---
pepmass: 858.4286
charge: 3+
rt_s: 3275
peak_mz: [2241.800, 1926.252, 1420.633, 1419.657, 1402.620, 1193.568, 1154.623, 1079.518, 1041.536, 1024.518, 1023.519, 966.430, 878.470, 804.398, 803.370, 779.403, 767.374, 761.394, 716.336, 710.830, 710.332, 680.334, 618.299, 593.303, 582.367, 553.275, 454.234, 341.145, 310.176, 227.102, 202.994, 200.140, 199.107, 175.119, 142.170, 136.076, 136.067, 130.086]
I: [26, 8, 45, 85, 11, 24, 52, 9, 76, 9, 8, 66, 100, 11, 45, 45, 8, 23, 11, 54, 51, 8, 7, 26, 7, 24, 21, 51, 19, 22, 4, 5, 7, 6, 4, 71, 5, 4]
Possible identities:
* ENVHLSVVYLPENLYSYGWYK 0.99
Modifications: none; Molecular formula: C123H173N27O34; Precursor error: +0.1 ppm; Share of listed intensity explained: 85%; Organism: Homo sapiens; Precursor neutral mass: 2572.264 Da; Order not fixed by the main ion series: E1-L5, P11-E12, G18-W19, Y20-K21
Peak labels: 130.086 (y1-NH3), 136.076 (imm. Y), 199.107 (PE-CO internal), 227.102 (PE internal), 310.176 (y2), 341.145 (PEN internal), 553.275 (y4), 593.303 (b5), 680.334 (b6), 710.332 (y11 2+), 710.830 (y11 2+ isotope), 716.336 (y5), 761.394 (b7-H2O), 779.403 (b7), 803.370 (y6), 878.470 (b8), 966.430 (y7), 1023.519 (b9-H2O), 1024.518 (b9-NH3), 1041.536 (b9), 1079.518 (y8), 1154.623 (b10), 1193.568 (y9), 1402.620 (y11-NH3), 1419.657 (y11)

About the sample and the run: Biological source: Homo sapiens. Note that fragmentation was by HCD.